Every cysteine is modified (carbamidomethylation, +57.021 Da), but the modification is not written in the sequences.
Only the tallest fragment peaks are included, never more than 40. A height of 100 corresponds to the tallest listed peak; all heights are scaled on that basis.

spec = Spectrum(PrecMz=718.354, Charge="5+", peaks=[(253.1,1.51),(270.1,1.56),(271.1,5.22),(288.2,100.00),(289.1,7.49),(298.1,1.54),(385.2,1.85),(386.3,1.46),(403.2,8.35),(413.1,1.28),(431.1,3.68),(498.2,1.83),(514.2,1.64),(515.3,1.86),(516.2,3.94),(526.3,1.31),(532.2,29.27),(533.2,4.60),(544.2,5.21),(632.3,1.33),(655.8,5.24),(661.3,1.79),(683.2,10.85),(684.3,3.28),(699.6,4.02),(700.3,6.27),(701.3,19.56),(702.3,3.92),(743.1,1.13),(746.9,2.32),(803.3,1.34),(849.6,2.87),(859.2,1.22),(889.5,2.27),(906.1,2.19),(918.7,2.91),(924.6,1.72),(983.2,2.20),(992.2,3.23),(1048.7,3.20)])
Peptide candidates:
  MFFLIDKVNAFNQD[Methyl]ITALMQGEETVGEEDIR (0.10)
  MFFLID[Methyl]KVNAFNQDITALMQGEETVGEEDIR (0.10)
  MFFLIDK[Methyl]VNAFNQDITALMQGEETVGEEDIR (0.10)
  another sequence or form (0.70)
The peaks do not settle the modification site.
Fragment matches for the first candidate: 288.2 y2, 532.2 y4, 701.3 y6-17, 403.2 y3, 700.3 y6-18, 271.1 y2-17, 533.2 y4 isotope, 702.3 y6-17 isotope, 992.2 b17^2, 1048.7 b18^2, 849.6 b14^2, 746.9 y13^2, 889.5 y16^2, 983.2 b17-18^2, 906.1 b15^2

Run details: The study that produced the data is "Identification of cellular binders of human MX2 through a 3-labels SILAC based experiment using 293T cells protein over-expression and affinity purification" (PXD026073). Source species: Homo sapiens. SILAC-labelled 293T cells transfected with tagged constructs; streptavidin affinity purification; pooled samples on SDS-PAGE, in-gel trypsin digestion; nanoLC C18 reversed phase, Orbitrap Velos Pro, data-dependent Top20 CID. Experimental condition: strain: 293T; material: cell lysate; extract: streptavidin affinity purification. The digest was prepared with trypsin. Recorded on LTQ Orbitrap Velos. Fragment tolerance: 0.5 m/z.